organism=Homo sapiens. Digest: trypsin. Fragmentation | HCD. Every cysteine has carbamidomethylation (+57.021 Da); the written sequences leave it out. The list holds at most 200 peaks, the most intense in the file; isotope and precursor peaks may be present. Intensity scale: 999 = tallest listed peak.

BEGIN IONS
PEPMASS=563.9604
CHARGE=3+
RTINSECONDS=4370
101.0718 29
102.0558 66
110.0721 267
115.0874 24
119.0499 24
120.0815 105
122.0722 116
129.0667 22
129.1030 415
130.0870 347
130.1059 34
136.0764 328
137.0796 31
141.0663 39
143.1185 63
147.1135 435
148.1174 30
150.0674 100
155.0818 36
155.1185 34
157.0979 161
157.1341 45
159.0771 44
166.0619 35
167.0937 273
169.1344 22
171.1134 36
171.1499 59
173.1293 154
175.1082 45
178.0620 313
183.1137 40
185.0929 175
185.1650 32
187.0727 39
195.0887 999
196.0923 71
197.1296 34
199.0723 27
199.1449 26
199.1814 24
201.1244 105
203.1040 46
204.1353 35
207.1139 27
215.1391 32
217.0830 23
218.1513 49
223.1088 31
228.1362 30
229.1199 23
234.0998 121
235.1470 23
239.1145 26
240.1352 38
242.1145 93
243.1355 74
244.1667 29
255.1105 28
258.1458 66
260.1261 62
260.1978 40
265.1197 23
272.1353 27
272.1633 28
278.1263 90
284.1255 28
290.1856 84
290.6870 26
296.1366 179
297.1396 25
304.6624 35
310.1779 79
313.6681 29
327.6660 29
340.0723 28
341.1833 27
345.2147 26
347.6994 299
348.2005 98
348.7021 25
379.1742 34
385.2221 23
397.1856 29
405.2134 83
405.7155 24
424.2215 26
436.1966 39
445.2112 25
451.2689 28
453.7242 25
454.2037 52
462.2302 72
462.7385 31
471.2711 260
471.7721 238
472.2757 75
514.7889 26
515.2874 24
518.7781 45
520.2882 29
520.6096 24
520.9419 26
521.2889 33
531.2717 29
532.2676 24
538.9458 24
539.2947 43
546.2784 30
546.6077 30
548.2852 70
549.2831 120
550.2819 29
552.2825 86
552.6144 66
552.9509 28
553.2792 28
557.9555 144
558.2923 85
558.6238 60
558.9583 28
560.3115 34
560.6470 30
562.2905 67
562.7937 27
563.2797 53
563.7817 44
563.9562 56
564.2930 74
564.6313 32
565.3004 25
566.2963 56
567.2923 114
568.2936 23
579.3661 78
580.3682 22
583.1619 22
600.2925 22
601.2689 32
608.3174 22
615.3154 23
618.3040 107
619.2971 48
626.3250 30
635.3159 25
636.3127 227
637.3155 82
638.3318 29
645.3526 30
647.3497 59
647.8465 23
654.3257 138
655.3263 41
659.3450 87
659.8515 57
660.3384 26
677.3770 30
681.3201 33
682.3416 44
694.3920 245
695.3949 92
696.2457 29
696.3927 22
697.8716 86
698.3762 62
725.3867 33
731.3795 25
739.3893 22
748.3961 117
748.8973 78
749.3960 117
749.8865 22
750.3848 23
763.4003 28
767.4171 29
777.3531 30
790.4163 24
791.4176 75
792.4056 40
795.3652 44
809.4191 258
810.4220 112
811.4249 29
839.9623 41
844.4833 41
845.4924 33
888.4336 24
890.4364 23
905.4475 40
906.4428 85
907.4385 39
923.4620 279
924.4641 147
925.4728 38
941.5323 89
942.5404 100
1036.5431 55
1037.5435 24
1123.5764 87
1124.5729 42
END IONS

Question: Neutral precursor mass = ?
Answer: Multiplying (m/z − 1.00728) by 3 gives a neutral mass of 1688.859 Da.

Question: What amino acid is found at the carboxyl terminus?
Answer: K (lysine).

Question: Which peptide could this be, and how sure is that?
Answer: GHTTGLSLNN(+0.98)DRLYK (confidence 0.99)

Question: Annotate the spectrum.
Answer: 110.0721 immonium H, 129.1030 y1-H2O, 130.0870 y1-NH3, 130.1059 y1-H2O isotope, 136.0764 immonium Y, 137.0796 immonium Y isotope, 141.0663 internal TG-H2O, 143.1185 internal GL-CO, 147.1135 y1, 148.1174 y1 isotope, 159.0771 internal TG, 167.0937 a2, 171.1134 internal GL, 173.1293 internal LS-CO, 175.1082 internal TT-CO, 183.1137 internal LS-H2O, 185.0929 internal TT-H2O, 195.0887 b2, 196.0923 b2 isotope, 201.1244 internal LS, 203.1040 internal TT, 228.1362 internal LN, 239.1145 internal HT, 240.1352 internal GLS-H2O, 242.1145 internal TTG-H2O, 258.1458 internal GLS, 260.1261 internal TTG, 272.1353 internal DR, 272.1633 internal TGL, 278.1263 b3-H2O, 290.1856 y4 2+, 290.6870 y4 2+ isotope, 296.1366 b3, 297.1396 b3 isotope, 310.1779 y2, 327.6660 b7 2+, 347.6994 y5 2+, 348.2005 y5 2+ isotope, 348.7021 y5 2+ 2nd isotope, 379.1742 b4-H2O, 385.2221 internal DRL, 397.1856 b4, 405.2134 y6 2+, 405.7155 y6 2+ isotope, 436.1966 b5-H2O, 453.7242 y7-NH3 2+, 454.2037 b5, 462.2302 y7 2+, 518.7781 y8 2+, 539.2947 a6, 548.2852 internal DRLY, 549.2831 b6-H2O, 550.2819 b6-H2O isotope, 557.9555 prec-H2O 3+, 558.2923 prec-H2O 3+ isotope, 558.6238 prec-H2O 3+ 2nd isotope, 558.9583 prec-H2O 3+ 3rd isotope, 562.2905 y9 2+, 562.7937 y9 2+ isotope, 563.9562 prec 3+, 564.2930 prec 3+ isotope, 564.6313 prec 3+ 2nd isotope, 567.2923 b6, 568.2936 b6 isotope, 579.3661 y4, 580.3682 y4 isotope, 626.3250 a7, 636.3127 b7-H2O, 637.3155 b7-H2O isotope, 647.3497 y11 2+, 647.8465 y11 2+ isotope, 654.3257 b7, 655.3263 b7 isotope, 682.3416 b13-NH3 2+, 694.3920 y5, 695.3949 y5 isotope, 696.3927 y5 2nd isotope, 697.8716 y12 2+, 698.3762 y12 2+ isotope, 739.3893 y13-H2O 2+, 748.3961 y13 2+, 748.8973 y13 2+ isotope, 749.3960 b8-H2O, 809.4191 y6, 810.4220 y6 isotope, 811.4249 y6 2nd isotope, 905.4475 y7-H2O, 906.4428 y7-NH3, 907.4385 y7-NH3 isotope, 923.4620 y7, 924.4641 y7 isotope, 925.4728 y7 2nd isotope, 1036.5431 y8, 1037.5435 y8 isotope, 1123.5764 y9, 1124.5729 y9 isotope

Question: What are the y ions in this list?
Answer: y1, y2, y4, y5, y6, y7, y8, y9, y11, y12 and y13.

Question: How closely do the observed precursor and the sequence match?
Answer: theoretical_mz=563.9567; error=+6.6 ppm.

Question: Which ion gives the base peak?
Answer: m/z 195.0887 = b2; the first 2 residues (GH), charge 1+.

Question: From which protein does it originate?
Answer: Microsomal triglyceride transfer protein large subunit (MTTP, P55157), residues 21 to 35.